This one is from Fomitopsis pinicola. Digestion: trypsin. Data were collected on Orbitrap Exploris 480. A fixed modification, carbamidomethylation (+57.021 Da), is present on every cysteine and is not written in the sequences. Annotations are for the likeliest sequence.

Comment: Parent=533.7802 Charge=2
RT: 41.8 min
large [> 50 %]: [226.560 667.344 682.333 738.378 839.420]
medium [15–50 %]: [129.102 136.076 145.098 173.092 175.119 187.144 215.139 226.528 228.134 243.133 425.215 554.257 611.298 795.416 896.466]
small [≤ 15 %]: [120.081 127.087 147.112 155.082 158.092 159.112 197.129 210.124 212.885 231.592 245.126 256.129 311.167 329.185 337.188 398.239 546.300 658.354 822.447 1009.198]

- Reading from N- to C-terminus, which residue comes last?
  R, that is, arginine.

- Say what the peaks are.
  y1 (175.12); y3 (425.22); y4 (554.26); y5 (667.34); y6 (738.38); y7 (839.42); b3 (228.13); b4 (329.19); y1-NH3 (158.09); y2-NH3 (245.13); b3-H2O (210.12); b4-H2O (311.17); internal-IT-CO (187.14); internal-IT-H2O (197.13); internal-IT (215.14); internal-LE (243.13); immonium Y (136.08)

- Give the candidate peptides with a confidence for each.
  GGITALEYSR
Probability correct: 0.99
Further peaks fit a co-eluting peptide: ATTLAAMAYR, 2+, precursor 534.78. Ions: b2 (173.09); y5 (611.30); y6 (682.33); y7 (795.42); y8 (896.47)